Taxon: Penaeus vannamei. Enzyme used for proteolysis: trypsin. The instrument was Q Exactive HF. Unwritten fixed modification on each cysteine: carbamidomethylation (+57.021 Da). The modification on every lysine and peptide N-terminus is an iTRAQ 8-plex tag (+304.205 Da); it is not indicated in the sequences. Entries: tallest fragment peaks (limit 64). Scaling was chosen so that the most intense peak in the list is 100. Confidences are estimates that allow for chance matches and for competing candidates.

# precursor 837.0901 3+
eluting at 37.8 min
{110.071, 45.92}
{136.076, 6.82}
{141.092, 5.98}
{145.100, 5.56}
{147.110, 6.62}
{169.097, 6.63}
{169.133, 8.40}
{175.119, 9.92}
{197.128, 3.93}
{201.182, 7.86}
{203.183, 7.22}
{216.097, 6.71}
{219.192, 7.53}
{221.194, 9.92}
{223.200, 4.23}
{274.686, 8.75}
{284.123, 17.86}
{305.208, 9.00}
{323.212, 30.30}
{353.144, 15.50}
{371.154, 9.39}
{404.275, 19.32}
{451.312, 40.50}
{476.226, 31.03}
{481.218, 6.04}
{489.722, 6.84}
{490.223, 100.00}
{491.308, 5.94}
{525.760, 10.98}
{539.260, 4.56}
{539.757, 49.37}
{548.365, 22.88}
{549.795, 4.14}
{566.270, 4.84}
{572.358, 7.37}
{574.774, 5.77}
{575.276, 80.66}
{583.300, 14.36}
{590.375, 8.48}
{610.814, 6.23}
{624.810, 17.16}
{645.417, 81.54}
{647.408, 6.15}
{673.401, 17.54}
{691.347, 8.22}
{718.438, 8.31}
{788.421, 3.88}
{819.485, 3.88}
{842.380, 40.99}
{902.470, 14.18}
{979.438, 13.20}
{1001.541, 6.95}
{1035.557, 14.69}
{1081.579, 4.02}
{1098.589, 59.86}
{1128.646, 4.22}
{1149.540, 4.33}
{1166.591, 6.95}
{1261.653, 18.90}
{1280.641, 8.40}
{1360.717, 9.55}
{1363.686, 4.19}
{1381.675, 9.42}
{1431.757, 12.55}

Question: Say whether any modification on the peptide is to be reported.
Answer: Negative.

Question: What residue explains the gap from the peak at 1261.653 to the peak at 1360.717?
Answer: It works out to 99.064, which fits valine (V) (residue mass 99.068).

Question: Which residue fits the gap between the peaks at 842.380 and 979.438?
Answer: Measured gap 137.058 versus residue mass 137.059: a match to histidine (H).

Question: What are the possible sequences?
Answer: YDSGDHVAVYPVNDTALVNR
Certainty: 0.99

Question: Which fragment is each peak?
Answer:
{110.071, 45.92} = immonium H
{136.076, 6.82} = immonium Y
{141.092, 5.98} = unassigned
{145.100, 5.56} = unassigned
{147.110, 6.62} = unassigned
{169.097, 6.63} = unassigned
{169.133, 8.40} = internal PV-CO
{175.119, 9.92} = y1
{197.128, 3.93} = internal PV
{201.182, 7.86} = unassigned
{203.183, 7.22} = unassigned
{216.097, 6.71} = unassigned
{219.192, 7.53} = unassigned
{221.194, 9.92} = unassigned
{223.200, 4.23} = unassigned
{274.686, 8.75} = unassigned
{284.123, 17.86} = unassigned
{305.208, 9.00} = unassigned
{323.212, 30.30} = unassigned
{353.144, 15.50} = unassigned
{371.154, 9.39} = unassigned
{404.275, 19.32} = unassigned
{451.312, 40.50} = unassigned
{476.226, 31.03} = unassigned
{481.218, 6.04} = b6-H2O^2
{489.722, 6.84} = unassigned
{490.223, 100.00} = b6^2
{491.308, 5.94} = unassigned
{525.760, 10.98} = unassigned
{539.260, 4.56} = unassigned
{539.757, 49.37} = b7^2
{548.365, 22.88} = unassigned
{549.795, 4.14} = y10^2
{566.270, 4.84} = b8-H2O^2
{572.358, 7.37} = unassigned
{574.774, 5.77} = unassigned
{575.276, 80.66} = b8^2
{583.300, 14.36} = b2
{590.375, 8.48} = unassigned
{610.814, 6.23} = unassigned
{624.810, 17.16} = b9^2
{645.417, 81.54} = unassigned
{647.408, 6.15} = unassigned
{673.401, 17.54} = y6
{691.347, 8.22} = unassigned
{718.438, 8.31} = unassigned
{788.421, 3.88} = y7
{819.485, 3.88} = unassigned
{842.380, 40.99} = b5
{902.470, 14.18} = y8
{979.438, 13.20} = b6
{1001.541, 6.95} = y9
{1035.557, 14.69} = unassigned
{1081.579, 4.02} = unassigned
{1098.589, 59.86} = y10
{1128.646, 4.22} = unassigned
{1149.540, 4.33} = b8
{1166.591, 6.95} = unassigned
{1261.653, 18.90} = y11
{1280.641, 8.40} = unassigned
{1360.717, 9.55} = y12
{1363.686, 4.19} = unassigned
{1381.675, 9.42} = unassigned
{1431.757, 12.55} = y13

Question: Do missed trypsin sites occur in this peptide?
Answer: There are none.